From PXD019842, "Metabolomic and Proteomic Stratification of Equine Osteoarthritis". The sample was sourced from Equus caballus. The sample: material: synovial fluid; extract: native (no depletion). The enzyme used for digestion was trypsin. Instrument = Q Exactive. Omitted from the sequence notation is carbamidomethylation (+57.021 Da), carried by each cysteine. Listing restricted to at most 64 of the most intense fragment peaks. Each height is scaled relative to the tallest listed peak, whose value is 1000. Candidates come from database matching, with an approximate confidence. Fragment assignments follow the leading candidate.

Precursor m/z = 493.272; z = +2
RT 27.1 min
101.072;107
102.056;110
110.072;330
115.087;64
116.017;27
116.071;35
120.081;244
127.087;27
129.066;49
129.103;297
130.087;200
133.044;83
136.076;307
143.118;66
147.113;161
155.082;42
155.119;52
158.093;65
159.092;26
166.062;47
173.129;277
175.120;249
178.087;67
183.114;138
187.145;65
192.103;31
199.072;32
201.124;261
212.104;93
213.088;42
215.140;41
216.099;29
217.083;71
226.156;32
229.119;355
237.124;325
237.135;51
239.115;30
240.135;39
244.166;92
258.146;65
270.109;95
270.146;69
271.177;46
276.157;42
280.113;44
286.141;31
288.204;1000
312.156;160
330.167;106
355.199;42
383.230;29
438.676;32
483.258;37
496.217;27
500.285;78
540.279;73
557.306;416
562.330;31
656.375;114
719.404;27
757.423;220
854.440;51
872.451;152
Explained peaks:
y2 288.204
y5 557.306
b2 229.119
a2 201.124
y1 175.120
y7 757.423
b3-H2O 312.156
y8 872.451
y6 656.375
b3 330.167
internal GPD 270.109
y4 500.285
y5-NH3 540.279
internal DT 217.083
y1-NH3 158.093
internal TVG 258.146
y8-H2O 854.440
y2-NH3 271.177
internal TVGP 355.199
internal GP 155.082
internal PD 213.088
internal TVG-H2O 240.135
y4-NH3 483.258
internal DT-H2O 199.072
internal GP-CO 127.087
Match: IDTVGPDIR (confident, 99%)
PTMs: none; Chemical formula: C42H72N12O15; Matched intensity: 50%; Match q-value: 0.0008; From protein: Myocilin (MYOC, F6QKR7); Residues: 274-282; Taxon: Equus caballus; Observed mass: 984.529 Da